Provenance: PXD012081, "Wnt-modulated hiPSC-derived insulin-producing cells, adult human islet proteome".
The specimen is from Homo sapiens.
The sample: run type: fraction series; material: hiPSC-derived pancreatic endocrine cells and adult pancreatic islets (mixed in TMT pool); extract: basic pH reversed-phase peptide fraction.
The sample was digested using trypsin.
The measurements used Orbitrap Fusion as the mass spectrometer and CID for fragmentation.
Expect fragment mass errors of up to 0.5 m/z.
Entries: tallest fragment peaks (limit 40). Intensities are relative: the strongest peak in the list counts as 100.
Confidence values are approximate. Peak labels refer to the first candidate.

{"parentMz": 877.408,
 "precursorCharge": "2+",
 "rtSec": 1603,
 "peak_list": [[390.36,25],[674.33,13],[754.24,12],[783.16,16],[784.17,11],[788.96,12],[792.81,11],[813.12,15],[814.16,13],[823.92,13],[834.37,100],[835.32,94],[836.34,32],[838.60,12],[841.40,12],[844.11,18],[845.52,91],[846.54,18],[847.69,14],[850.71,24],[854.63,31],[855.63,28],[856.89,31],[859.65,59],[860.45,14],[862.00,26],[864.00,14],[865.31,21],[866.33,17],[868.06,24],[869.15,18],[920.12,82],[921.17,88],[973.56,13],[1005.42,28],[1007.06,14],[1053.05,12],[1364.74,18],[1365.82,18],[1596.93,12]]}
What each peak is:
390.36	b1
834.37	y5
920.12	b6
1364.74	y10
1365.82	y10 isotope
Shortlist:
1. [+229.1629]-C[+57.0215]PTC[+57.0215]GDPC[+57.0215]NSK[+229.1629]: low
Precursor neutral mass: 1752.801 Da